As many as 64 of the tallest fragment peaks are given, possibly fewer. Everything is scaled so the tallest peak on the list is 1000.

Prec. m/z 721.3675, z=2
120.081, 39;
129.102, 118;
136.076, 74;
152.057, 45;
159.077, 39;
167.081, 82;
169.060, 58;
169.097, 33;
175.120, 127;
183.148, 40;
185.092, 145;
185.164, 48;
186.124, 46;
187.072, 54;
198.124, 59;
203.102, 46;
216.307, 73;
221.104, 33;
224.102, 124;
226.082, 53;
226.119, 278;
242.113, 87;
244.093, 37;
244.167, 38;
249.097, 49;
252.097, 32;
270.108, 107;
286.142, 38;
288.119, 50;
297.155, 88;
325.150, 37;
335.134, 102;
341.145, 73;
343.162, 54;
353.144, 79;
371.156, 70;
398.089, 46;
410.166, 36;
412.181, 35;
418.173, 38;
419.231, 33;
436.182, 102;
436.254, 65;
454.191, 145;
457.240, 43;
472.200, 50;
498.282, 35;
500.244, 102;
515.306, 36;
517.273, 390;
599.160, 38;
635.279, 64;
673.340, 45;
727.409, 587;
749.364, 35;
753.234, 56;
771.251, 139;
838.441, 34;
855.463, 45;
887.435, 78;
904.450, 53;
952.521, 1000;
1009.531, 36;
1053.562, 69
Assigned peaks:
175.120,y1
517.273,y5
727.409,y7
855.463,y8
952.521,y9
1053.562,y10
187.072,b2
288.119,b3
500.244,y5-NH3
838.441,y8-NH3
419.231,y8-H2O²⁺
169.060,b2-H2O
270.108,b3-H2O
371.156,b4-H2O
472.200,b5-H2O
159.077,a2
167.081,internal-PS-H2O
185.092,internal-PS
198.124,internal-PQ-CO
203.102,internal-TT
224.102,internal-PSG-H2O
226.119,internal-PQ
242.113,internal-PSG
343.162,internal-PSGT
436.254,internal-PQPI
Best match: EGTTTPQPIPSGTR [confident]
Chemical formula: C60H100N18O23; Theoretical neutral mass: 1440.7209 Da; Precursor error: -0.3 ppm; Backbone bonds with an ion: 8 of 13; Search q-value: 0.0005; Measured neutral mass: 1440.720 Da

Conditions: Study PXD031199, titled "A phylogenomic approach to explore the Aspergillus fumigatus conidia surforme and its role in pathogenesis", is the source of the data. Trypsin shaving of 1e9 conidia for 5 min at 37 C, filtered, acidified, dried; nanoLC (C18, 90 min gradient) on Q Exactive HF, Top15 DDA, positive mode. Conditions of this sample: material: conidial surface peptides (trypsin shaving); medium: potato dextrose agar. Protein cleavage by trypsin. Instrument = Q Exactive HF.